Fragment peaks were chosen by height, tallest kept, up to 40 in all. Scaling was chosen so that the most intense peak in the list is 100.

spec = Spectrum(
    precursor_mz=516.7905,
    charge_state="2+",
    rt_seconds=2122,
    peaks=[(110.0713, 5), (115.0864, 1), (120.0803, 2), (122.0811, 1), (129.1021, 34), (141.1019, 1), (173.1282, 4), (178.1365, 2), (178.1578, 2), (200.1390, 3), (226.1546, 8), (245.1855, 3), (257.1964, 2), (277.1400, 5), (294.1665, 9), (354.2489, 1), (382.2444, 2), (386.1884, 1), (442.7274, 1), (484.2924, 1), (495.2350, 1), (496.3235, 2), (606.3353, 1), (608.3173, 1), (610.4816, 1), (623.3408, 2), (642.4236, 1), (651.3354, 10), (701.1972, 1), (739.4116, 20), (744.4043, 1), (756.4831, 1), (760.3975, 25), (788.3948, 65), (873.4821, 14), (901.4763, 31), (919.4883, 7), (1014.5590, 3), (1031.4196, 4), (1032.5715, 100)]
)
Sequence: HRPPYHLL
Confidence: 0.90
Modifications: none; Bonds covered: 4 of 7; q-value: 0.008
Peaks accounted for:
245.19 → y2
382.24 → y3
739.41 → y6
294.17 → b2
651.34 → b5
788.39 → b6
901.48 → b7
277.14 → b2-NH3
386.19 → b6-NH3^2+
442.73 → b7-NH3^2+
623.34 → a5
760.40 → a6
873.48 → a7
1032.57 → precursor
495.24 → internal-PPYH
608.32 → internal-PPYHL
110.07 → immonium H

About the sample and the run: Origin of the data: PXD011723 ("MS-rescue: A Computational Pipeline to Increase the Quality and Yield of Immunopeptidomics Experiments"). The sample comes from Homo sapiens. Was there a digestion step? No, the peptides were measured without protease treatment. Instrument | Orbitrap Fusion Lumos.